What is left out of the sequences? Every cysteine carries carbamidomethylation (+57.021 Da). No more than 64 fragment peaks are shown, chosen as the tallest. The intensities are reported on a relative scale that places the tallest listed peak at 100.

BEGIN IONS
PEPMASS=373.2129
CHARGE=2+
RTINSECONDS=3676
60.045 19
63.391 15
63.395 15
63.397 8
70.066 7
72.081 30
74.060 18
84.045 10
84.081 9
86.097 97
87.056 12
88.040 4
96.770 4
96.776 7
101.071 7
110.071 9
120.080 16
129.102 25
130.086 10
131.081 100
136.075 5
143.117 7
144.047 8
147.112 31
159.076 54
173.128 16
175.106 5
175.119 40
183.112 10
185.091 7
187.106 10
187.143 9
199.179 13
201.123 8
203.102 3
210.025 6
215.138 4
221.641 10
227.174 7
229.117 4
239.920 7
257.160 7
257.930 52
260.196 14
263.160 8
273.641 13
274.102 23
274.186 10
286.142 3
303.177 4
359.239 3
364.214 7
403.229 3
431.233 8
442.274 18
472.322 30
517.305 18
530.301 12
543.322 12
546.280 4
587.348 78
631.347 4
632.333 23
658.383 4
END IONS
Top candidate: SADVVVR, probability 0.98
PTMs: none; Calculated monoisotopic mass: 744.4130 Da; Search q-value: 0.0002
Interpreted peaks:
m/z 175.119: y1+
m/z 274.186: y2+
m/z 472.322: y4+
m/z 587.348: y5+
m/z 658.383: y6+
m/z 159.076: b2+
m/z 274.102: b3+
m/z 257.160: y2-NH3+
m/z 60.045: a1+
m/z 131.081: a2+
m/z 72.081: imm V
m/z 88.040: imm D

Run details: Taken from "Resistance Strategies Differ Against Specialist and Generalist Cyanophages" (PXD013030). Sample details: organism: Synechococcus; treatment: cyanophage infection. Digest: trypsin. Acquisition details: instrument Q Exactive, fragmentation HCD.